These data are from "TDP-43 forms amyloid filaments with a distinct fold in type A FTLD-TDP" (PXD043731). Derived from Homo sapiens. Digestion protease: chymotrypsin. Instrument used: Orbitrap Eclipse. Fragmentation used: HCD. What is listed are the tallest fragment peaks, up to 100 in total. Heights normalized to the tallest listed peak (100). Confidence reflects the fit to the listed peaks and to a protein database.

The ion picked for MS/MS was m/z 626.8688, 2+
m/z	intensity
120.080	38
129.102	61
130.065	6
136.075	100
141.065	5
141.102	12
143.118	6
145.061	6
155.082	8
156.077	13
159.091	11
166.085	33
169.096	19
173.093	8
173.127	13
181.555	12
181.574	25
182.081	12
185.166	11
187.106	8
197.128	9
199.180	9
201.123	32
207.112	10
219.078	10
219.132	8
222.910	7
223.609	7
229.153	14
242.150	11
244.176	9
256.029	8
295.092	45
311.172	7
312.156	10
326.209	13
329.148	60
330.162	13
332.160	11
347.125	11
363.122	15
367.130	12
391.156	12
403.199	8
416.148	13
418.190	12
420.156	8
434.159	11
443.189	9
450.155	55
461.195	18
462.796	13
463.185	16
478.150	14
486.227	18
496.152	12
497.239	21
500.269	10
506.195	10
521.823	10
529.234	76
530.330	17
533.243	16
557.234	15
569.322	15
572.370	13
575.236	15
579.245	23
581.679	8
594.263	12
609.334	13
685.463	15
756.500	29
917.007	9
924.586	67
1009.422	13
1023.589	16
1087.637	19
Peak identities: {"Imm-Y": 136.08, "b9": 924.59, "y2": 329.15, "Imm-F": 120.08, "y1": 166.09, "b7": 756.50, "y4": 497.24, "b10": 1087.64, "y9": 1023.59, "b6": 685.46, "b9²⁺": 462.80, "b5": 572.37, "PAY internal": 332.16, "APAY internal": 403.20}
Rank 1: TKTKILAPAYF
Conf.: confident, 98%
Molecular formula: C61H97N13O15 | Calculated monoisotopic mass: 1251.7227 Da | Error: +0.3 ppm | From protein: Acid ceramidase (ASAH1, Q13510) | Residues: 271-281 | Observed mass: 1251.723 Da